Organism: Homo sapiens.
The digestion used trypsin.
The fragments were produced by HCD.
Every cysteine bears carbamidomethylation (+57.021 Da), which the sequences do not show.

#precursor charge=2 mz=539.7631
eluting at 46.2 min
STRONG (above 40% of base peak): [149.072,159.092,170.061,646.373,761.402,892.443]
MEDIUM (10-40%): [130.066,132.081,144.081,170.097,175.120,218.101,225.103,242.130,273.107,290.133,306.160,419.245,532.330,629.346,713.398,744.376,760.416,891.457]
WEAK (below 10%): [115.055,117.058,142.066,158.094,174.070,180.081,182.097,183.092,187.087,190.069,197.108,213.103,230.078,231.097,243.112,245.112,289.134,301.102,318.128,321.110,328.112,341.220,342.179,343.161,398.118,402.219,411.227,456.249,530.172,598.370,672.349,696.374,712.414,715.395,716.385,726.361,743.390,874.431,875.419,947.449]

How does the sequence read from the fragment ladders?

Precursor neutral mass is 1077.512 Da (m/z 539.7631, charge state 2+).

Reading the y ions from the C-terminus, with water plus a proton (19.018) as the start:
y1 175.120: +156.102 = R
y2 306.160: +131.040 = M
y3 419.245: +113.085 = L/I
y4 532.330: +113.085 = L/I
y5 646.373: +114.043 = N
y6 761.402: +115.029 = a mass that would fit D
y7 892.443: +131.041 = M
The whole peptide (MH+) lies 186.08 above the last y ion, matching W

From these steps alone: WM(115.029 Da)NLLMR. L = Leu or Ile.

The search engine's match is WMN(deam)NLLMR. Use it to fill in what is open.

N(deam) accounts for the 115.029 gap (calc. 115.027).
Whole peptide: calculated 1077.510 Da, measured 1077.512.

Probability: 99%
Fragment matches:
158.09 y1-NH3
159.09 imm. W
175.12 y1
230.08 internal-N(deam)N
289.13 y2-NH3
290.13 a2
306.16 y2
318.13 b2
341.22 internal-NLL
343.16 internal-N(deam)NL
402.22 y3-NH3
419.25 y3
456.25 internal-N(deam)NLL
530.17 b4-NH3
532.33 y4
629.35 y5-NH3
646.37 y5
744.38 y6-NH3
761.40 y6
875.42 y7-NH3
892.44 y7